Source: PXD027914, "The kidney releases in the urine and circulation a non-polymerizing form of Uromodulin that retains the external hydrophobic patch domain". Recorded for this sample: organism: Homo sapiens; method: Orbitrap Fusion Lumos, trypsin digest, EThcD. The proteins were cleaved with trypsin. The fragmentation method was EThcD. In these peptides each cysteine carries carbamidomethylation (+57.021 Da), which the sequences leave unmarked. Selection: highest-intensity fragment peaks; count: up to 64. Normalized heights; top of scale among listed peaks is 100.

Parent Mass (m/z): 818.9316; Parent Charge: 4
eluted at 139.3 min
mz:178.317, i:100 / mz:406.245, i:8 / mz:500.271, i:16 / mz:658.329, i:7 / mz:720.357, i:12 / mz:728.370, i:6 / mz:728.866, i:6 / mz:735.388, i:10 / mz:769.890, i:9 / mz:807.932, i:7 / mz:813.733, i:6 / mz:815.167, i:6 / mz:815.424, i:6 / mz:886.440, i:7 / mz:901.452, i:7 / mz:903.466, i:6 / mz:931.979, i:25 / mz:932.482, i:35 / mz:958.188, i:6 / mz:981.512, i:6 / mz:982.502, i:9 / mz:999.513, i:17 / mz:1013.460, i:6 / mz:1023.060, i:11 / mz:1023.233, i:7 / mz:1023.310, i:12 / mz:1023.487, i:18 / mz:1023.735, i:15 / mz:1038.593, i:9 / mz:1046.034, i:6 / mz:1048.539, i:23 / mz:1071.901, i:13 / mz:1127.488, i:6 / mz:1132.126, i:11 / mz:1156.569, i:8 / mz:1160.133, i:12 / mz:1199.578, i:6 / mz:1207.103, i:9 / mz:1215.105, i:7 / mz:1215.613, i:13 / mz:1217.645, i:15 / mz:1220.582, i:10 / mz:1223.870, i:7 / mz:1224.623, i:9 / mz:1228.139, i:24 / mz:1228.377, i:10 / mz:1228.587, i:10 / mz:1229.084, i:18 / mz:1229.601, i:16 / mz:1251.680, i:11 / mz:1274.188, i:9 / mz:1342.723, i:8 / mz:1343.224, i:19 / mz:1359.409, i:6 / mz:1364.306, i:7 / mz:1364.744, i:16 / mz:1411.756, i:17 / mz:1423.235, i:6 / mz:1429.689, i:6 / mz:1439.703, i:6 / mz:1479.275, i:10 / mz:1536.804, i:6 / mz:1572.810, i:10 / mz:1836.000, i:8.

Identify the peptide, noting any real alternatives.
LFQDHDLALLEVNPLVIKADGDLHCLDAK
Chance of being right: 0.98

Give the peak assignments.
z17++ iso1 (932.482), z17++ (931.979), c28+++ (1048.539), c24++ iso1 (1343.224), c12 (1411.756), z27+++ (999.513), c22++ (1217.645), z13++ (720.357), c21++ (1160.133), c26++ (1479.275), z20+++ (735.388), z14++ (769.890), c18++ (1038.593), c23++ (1274.188), c24++ (1342.723), c3 (406.245), c7 (886.440), c5 (658.329), y13++ iso1 (728.866), z19++ (1046.034), z13 (1439.703), z18++ (981.512), c27++ (1536.804), y13++ (728.370), z10 (1127.488)

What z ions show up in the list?
z10, z13, z14, z17, z18, z19, z20 and z27.

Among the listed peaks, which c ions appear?
c3, c5, c7, c12, c18, c21, c22, c23, c24, c26, c27 and c28.

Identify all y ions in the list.
y13.

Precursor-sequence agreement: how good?
That is an error of +1.9 ppm, since the calculated m/z is 818.9301.